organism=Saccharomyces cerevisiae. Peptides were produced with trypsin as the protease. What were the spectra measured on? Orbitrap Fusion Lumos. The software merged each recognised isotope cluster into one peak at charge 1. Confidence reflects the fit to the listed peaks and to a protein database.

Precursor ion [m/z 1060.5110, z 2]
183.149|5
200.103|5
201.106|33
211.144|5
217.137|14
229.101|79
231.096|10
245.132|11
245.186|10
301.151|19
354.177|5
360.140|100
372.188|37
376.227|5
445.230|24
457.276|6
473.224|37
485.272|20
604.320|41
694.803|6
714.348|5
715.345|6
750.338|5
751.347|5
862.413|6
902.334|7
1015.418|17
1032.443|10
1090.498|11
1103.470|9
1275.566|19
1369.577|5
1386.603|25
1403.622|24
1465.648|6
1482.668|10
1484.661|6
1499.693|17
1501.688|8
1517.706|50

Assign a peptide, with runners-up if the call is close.
TAQAINDFNNGEQLPMMIL
Probability correct: 99%
Other contenders: -

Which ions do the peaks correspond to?
245.186 y2; 301.151 b3; 354.177 b4-H2O; 360.140 int(PMM); 372.188 b4; 376.227 y3; 457.276 a5; 473.224 int(LPMM); 485.272 b5; 604.320 y5; 714.348 b7; 1275.566 b12; 1386.603 b13-NH3; 1403.622 b13

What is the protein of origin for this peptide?
Acetyl-CoA carboxylase (ACC1, Q00955), residues 1932 to 1950.

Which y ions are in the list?
y2, y3 and y5.

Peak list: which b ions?
b3, b4, b5, b7, b12 and b13.

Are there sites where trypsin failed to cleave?
The peptide contains none.